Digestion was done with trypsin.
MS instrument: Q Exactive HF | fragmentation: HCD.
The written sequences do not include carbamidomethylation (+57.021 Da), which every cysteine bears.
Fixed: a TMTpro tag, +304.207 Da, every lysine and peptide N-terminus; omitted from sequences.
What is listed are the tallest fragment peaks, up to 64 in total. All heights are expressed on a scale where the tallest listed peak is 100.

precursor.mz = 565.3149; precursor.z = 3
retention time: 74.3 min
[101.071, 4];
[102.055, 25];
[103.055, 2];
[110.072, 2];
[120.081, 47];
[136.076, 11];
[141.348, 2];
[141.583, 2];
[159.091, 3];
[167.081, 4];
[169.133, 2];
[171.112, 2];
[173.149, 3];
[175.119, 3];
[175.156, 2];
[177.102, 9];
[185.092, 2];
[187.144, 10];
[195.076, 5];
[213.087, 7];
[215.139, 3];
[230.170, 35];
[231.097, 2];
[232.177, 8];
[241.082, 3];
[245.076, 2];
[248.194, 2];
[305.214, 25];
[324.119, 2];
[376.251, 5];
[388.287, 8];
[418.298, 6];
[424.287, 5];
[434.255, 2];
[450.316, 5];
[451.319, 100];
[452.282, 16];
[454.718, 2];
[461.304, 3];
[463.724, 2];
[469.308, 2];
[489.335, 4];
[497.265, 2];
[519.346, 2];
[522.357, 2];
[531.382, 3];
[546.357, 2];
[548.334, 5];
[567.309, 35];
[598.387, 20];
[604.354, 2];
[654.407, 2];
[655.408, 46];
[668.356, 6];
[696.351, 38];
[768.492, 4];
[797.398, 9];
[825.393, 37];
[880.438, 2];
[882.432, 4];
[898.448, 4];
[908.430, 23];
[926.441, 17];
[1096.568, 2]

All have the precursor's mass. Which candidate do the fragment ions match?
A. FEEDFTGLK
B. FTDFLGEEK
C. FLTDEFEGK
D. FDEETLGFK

D = FDEETLGFK.

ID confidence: very strong
Matched peaks: 102.055 E immonium | 120.081 F immonium | 171.112 int(LG) | 187.144 int(TL-CO) | 213.087 int(ET-H2O) | 215.139 int(TL) | 231.097 int(ET) | 245.076 int(DE) | 305.214 tag ion | 424.287 a(1) | 451.319 y(1) | 452.282 b(1) | 567.309 b(2) | 598.387 y(2) | 655.408 y(3) | 668.356 a(3) | 696.351 b(3) | 768.492 y(4) | 797.398 a(4) | 825.393 b(4) | 898.448 a(5) | 908.430 b(5)-H2O | 926.441 b(5)